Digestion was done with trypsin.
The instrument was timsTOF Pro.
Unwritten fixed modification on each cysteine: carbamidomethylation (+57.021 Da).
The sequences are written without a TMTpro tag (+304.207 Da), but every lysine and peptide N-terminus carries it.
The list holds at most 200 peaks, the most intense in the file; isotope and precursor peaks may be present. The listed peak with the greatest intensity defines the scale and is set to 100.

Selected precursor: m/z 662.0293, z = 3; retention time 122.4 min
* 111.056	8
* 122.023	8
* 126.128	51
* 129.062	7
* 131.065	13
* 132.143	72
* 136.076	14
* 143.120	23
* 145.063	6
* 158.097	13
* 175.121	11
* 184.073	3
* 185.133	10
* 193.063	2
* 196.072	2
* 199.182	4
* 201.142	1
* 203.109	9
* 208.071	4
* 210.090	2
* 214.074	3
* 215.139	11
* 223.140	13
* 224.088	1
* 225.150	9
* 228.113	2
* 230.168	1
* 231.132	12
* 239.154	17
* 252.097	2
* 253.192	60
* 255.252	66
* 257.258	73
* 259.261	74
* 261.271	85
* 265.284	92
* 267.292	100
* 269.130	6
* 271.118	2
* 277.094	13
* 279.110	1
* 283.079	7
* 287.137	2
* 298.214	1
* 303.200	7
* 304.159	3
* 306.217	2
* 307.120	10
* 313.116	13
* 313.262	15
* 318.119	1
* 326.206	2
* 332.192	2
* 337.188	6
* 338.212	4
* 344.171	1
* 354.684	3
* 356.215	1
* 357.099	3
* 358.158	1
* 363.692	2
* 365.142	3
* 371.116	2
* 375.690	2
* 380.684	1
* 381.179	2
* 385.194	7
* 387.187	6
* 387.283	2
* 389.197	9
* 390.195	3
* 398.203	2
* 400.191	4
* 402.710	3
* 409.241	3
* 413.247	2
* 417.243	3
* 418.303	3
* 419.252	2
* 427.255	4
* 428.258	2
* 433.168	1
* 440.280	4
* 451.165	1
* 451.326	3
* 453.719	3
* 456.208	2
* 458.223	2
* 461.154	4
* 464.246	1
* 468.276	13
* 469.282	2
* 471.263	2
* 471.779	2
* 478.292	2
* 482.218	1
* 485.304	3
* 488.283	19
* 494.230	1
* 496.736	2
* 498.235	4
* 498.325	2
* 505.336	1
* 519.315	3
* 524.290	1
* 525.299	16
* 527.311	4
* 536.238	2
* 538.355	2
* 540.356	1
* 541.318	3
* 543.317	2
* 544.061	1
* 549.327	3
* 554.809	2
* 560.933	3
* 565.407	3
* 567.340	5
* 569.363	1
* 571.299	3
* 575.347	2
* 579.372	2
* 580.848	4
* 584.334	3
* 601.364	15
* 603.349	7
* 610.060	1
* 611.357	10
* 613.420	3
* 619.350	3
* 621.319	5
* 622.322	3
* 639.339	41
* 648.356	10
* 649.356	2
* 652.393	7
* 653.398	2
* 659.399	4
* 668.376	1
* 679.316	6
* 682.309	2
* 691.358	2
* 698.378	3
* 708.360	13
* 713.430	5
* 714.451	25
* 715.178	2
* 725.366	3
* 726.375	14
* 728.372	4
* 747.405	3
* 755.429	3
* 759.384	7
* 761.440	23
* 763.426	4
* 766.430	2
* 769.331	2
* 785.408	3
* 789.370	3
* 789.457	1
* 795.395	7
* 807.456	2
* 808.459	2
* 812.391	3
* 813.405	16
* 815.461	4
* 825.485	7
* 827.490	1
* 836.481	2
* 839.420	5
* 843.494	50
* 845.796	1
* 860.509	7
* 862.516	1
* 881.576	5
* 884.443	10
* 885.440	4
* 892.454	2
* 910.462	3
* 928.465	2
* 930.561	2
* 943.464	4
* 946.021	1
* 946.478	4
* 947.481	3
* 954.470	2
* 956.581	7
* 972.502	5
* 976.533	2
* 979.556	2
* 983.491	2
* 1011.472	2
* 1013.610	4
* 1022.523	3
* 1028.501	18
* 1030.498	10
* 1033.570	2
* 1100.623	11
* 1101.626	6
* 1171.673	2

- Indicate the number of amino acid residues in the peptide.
  The peptide is 16 residues long.

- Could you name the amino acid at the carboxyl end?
  Arginine, i.e. R.

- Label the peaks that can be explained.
  126.13 -> tag reporter | 132.14 -> tag reporter | 136.08 -> immonium Y | 175.12 -> y_1 | 287.14 -> y_2-NH3 | 298.21 -> internal ILA | 304.16 -> y_2 | 356.22 -> internal IEI | 387.19 -> internal SGIE | 413.25 -> y_7-H2O(2+) | 417.24 -> y_3 | 427.26 -> internal EILA | 428.26 -> internal EILA+i | 440.28 -> a_1 | 468.28 -> b_1 | 469.28 -> b_1+i | 471.26 -> y_4-NH3 | 488.28 -> y_4 | 525.30 -> b_2 | 584.33 -> y_5-NH3 | 601.36 -> y_5 | 611.36 -> a_3 | 639.34 -> b_3 | 698.38 -> a_4 | 708.36 -> b_4-H2O | 714.45 -> y_6 | 726.38 -> b_4 | 785.41 -> a_5 | 795.40 -> b_5-H2O | 813.41 -> b_5 | 825.49 -> y_7-H2O | 843.49 -> y_7 | 884.44 -> b_6 | 885.44 -> b_6+i | 956.58 -> y_8 | 1011.47 -> b_8-NH3 | 1013.61 -> y_9 | 1028.50 -> b_8 | 1100.62 -> y_10 | 1101.63 -> y_10+i | 1171.67 -> y_11

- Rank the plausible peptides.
  YGNSSASGIEILAIER - 0.99
Another precursor seems to contribute: VDEIVVLSGDNSK [z=3] - 538.36 -> y_2 | 648.36 -> b_3 | 652.39 -> y_3 | 761.44 -> b_4 | 860.51 -> b_5